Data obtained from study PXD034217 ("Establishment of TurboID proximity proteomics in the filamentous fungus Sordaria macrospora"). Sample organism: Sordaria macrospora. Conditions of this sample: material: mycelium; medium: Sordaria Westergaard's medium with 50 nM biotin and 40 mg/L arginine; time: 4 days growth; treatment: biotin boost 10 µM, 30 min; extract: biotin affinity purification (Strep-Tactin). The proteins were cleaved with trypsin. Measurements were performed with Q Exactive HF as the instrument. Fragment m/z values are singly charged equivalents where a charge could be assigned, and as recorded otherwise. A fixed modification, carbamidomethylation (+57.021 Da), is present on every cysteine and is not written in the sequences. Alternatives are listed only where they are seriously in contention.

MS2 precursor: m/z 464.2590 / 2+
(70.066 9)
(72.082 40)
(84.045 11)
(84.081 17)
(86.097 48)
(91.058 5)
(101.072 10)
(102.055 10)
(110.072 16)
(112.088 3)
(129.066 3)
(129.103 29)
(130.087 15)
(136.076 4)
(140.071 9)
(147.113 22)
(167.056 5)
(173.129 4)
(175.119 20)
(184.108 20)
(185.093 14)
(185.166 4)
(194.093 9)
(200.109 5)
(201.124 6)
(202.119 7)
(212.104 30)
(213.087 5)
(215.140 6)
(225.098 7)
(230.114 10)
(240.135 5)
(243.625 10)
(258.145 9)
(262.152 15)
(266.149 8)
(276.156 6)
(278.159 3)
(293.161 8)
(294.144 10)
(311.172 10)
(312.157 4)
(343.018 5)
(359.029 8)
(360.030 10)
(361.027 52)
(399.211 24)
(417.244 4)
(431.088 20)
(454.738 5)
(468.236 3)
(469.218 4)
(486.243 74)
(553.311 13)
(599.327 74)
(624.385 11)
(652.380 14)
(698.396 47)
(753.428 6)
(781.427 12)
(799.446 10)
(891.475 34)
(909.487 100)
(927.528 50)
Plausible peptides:
1) QTVLSHSR, high
PTMs: none; Chemical formula: C38H66N14O13; Theoretical neutral mass: 926.4934 Da; Matched intensity: 47%; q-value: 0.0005; Protein: Biotin carboxylase (SMACR_09567, A0A8S8ZG96); Residues: 961-968; Organism: Sordaria macrospora; Precursor neutral mass: 926.503 Da
Matched peaks: 486.243 (y4) | 599.327 (y5) | 86.097 (immonium L/I) | 698.396 (y6) | 72.082 (immonium V) | 212.104 (b2-H2O) | 399.211 (y3) | 175.119 (y1) | 110.072 (immonium H) | 262.152 (y2) | 781.427 (y7-H2O) | 84.045 (immonium Q-NH3) | 799.446 (y7) | 230.114 (b2) | 101.072 (a1) | 243.625 (y4^2) | 311.172 (b3-H2O) | 225.098 (internal-SH) | 202.119 (a2) | 201.124 (internal-TV) | 213.087 (b2-NH3) | 173.129 (internal-TV-CO) | 312.157 (b3-NH3) | 469.218 (y4-NH3) | 112.088 (immonium R-NH3) | 468.236 (y4-H2O)